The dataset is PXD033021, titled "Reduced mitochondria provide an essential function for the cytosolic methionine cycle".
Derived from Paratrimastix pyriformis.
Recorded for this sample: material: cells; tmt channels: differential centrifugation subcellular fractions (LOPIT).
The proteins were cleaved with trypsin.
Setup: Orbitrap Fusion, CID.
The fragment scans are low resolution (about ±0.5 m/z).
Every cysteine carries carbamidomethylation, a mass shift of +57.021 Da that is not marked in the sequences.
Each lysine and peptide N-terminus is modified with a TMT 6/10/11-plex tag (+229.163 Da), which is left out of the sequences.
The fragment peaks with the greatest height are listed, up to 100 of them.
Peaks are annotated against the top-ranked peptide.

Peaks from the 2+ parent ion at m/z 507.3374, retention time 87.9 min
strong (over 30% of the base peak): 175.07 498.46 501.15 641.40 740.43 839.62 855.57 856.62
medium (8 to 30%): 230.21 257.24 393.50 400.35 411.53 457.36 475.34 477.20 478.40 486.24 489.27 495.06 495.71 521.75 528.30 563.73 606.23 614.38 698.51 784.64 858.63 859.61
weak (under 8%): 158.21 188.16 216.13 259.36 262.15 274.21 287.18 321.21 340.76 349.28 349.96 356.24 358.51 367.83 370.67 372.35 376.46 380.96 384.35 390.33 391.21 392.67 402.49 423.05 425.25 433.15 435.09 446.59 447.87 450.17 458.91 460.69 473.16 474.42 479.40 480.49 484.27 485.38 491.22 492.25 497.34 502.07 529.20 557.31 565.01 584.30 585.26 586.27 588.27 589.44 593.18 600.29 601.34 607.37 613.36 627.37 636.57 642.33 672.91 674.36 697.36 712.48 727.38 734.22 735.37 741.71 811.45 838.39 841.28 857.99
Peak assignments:
mz,ion
175.07,y1 +R
274.21,y2 +V
486.24,y4 +LV
557.31,y5 +A
614.38,y6 +G
727.38,y7 +L
287.18,b1 +G
400.35,b2 +L
457.36,b3 +G
528.30,b4 +A
641.40,b5 +L
740.43,b6 +V
839.62,b7 +V
257.24,y2-17
356.24,y3-17
372.35,a2
498.46,precursor-18^2+
529.20,b4 M+1
642.33,b5 M+1
Proposed peptide: GLGALVVR
Estimated confidence: 99%
Alternative assignments: none found
Modifications: only the fixed ones; Formula: C43[13C]4H85N12[15N]O11; Theoretical neutral mass: 1012.6596 Da; Cleavages seen: 7 of 7; Neutral mass: 1012.660 Da; Termini: one end was not made by the enzyme